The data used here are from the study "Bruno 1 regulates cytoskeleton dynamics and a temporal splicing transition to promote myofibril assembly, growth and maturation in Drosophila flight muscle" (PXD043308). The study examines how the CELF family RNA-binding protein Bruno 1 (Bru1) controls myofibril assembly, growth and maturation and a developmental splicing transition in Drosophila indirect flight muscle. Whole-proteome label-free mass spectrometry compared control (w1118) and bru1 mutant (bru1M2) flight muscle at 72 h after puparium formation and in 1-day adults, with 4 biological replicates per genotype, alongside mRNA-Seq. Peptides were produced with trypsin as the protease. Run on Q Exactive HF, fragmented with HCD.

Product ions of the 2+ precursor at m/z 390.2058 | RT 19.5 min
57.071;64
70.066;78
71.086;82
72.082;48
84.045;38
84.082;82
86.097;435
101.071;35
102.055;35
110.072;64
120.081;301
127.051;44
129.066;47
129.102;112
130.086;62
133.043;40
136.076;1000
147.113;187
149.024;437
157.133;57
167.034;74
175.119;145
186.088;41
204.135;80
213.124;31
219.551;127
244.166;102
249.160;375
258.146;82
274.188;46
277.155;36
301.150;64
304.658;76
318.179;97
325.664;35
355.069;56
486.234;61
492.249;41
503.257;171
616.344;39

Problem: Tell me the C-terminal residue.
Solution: Lysine, K.

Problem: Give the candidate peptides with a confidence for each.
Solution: YLNANGK (0.99)

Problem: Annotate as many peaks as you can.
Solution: 84.082 (imm. K-NH3), 86.097 (imm. L/I), 129.102 (y1-H2O), 130.086 (y1-NH3), 136.076 (imm. Y), 147.113 (y1), 186.088 (internal-NA), 204.135 (y2), 249.160 (a2), 277.155 (b2), 301.150 (y3-NH3), 318.179 (y3), 486.234 (y5-NH3), 503.257 (y5), 616.344 (y6)

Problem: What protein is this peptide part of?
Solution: Protein singed (sn, Q24524), residues 210 to 216.

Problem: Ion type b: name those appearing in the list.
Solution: b2.